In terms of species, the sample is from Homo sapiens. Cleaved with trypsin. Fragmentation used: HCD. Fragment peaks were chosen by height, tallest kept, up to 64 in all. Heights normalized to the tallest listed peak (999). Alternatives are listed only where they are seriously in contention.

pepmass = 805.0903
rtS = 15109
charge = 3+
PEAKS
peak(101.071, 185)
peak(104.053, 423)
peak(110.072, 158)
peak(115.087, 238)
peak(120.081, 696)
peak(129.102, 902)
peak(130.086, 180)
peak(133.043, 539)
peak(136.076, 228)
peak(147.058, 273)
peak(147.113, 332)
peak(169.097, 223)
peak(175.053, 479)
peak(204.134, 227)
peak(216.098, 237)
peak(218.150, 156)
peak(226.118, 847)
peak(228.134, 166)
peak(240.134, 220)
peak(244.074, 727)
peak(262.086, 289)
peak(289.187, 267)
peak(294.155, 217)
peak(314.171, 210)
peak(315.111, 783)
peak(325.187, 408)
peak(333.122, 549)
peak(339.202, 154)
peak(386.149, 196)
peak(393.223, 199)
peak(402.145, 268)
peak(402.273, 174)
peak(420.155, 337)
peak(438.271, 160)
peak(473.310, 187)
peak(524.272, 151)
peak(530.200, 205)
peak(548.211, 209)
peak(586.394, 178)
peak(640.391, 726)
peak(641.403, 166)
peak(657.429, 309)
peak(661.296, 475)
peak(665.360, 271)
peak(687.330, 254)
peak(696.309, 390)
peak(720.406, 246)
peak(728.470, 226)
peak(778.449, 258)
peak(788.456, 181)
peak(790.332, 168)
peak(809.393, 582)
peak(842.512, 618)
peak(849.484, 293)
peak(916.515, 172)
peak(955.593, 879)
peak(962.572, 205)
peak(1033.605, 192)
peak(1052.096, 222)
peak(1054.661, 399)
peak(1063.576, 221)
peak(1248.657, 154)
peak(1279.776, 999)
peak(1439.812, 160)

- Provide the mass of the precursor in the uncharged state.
  The expression (m/z − 1.00728) × 3 evaluates to 2412.249 Da.

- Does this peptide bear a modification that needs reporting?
  Yes, this peptide carries carbamylation on the N-terminus and carbamidomethylation on C10.

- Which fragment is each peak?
  * 101.071 = imm Q
* 104.053 = imm M
* 129.102 = y1-H2O
* 130.086 = y1-NH3
* 133.043 = imm C(cam)
* 147.058 = a1
* 147.113 = y1
* 175.053 = b1
* 216.098 = int SQ
* 218.150 = y2
* 226.118 = int PQ
* 228.134 = int QV
* 244.074 = b2-H2O
* 262.086 = b2
* 289.187 = y3
* 314.171 = int LEA
* 315.111 = b3-H2O
* 325.187 = int PQV
* 333.122 = b3
* 386.149 = int C(+57.02)PQ
* 402.145 = b4-H2O
* 402.273 = y4
* 420.155 = b4
* 438.271 = int PQVI
* 473.310 = y5
* 530.200 = b5-H2O
* 548.211 = b5
* 586.394 = y6
* 640.391 = y13²⁺
* 657.429 = y7
* 661.296 = b6
* 720.406 = y14²⁺
* 728.470 = y8
* 790.332 = b7
* 842.512 = y9
* 955.593 = y10
* 1054.661 = y11
* 1279.776 = y13
* 1439.812 = y14

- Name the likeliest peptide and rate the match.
  (+43.01)-MSASQLEALC(+57.02)PQVINAALALAAK
Reliability: secure, 99%
Alternatives: none

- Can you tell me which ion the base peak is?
  m/z 1279.776 = y13; the last 13 residues (PQVINAALALAAK), charge 1+.

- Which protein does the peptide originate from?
  Catenin alpha-1 (CTNNA1, P35221), residues 452 to 474.

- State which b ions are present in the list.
  b1, b2, b3, b4, b5, b6 and b7.

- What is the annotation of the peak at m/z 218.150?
  Ion: y2. m/z: 218.150. Corresponds to the last 2 residues (AK), charge 1+.